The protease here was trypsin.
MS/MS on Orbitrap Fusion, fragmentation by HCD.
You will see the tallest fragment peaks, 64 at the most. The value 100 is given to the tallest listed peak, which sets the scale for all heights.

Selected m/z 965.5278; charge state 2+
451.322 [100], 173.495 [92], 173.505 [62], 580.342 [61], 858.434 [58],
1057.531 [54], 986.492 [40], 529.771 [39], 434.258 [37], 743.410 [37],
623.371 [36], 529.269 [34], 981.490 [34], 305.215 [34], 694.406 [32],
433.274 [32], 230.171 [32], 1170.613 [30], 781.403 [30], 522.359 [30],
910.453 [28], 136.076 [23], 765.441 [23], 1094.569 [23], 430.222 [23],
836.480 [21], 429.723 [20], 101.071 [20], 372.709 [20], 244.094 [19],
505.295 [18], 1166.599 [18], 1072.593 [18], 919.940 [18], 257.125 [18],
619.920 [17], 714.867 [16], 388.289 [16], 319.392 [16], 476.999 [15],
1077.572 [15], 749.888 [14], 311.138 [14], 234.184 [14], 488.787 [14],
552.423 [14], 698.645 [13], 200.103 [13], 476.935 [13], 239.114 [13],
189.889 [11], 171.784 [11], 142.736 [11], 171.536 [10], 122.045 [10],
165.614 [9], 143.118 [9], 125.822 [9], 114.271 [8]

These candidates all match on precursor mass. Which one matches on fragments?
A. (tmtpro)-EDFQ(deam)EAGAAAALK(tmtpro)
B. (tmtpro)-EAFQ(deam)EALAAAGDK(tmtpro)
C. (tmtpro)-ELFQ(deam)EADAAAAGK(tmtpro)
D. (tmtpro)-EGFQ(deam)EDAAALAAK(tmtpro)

Option B, (tmtpro)-EAFQ(deam)EALAAAGDK(tmtpro).

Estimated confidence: 98%
Fragment assignments: 451.32 = y1, 623.37 = y3, 694.41 = y4, 765.44 = y5, 836.48 = y6, 434.26 = b1, 505.30 = b2, 781.40 = b4, 910.45 = b5, 981.49 = b6, 1094.57 = b7, 200.10 = internal AAG, 244.09 = internal AGD, 305.22 = whole tag